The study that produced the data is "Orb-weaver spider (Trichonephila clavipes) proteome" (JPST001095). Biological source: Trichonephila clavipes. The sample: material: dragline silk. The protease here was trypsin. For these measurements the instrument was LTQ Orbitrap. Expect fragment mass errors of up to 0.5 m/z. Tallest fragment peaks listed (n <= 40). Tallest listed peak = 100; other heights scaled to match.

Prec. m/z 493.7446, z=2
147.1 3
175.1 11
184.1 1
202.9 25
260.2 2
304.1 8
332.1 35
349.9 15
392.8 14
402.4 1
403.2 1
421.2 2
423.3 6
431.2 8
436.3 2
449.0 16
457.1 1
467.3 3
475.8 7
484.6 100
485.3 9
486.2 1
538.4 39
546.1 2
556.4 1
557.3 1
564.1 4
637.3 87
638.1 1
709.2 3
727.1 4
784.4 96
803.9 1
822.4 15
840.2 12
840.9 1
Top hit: DSFVDYLK (prob. 99%)
PTMs: none | Molecular formula: C46H67N9O15 | Calculated mass: 985.4757 Da | Error: -1.0 ppm | Backbone bonds with an ion: 6 of 7 | From protein: Uncharacterized protein (NCL1_32900, A0A8X6T4H3) | Position in protein: 181-188 | Organism: Trichonephila clavipes | Observed mass: 985.475 Da
Fragment assignments: {"precursor-H2O++": 484.6, "y6": 784.4, "y5": 637.3, "y4": 538.4, "b3-H2O": 332.1, "b2": 202.9, "b4": 449.0, "b3": 349.9, "b7-H2O": 822.4, "y6++": 392.8, "b7": 840.2, "a2": 175.1, "b4-H2O": 431.2, "y3": 423.3, "b5": 564.1, "b6": 727.1, "b6-H2O": 709.2, "y1": 147.1}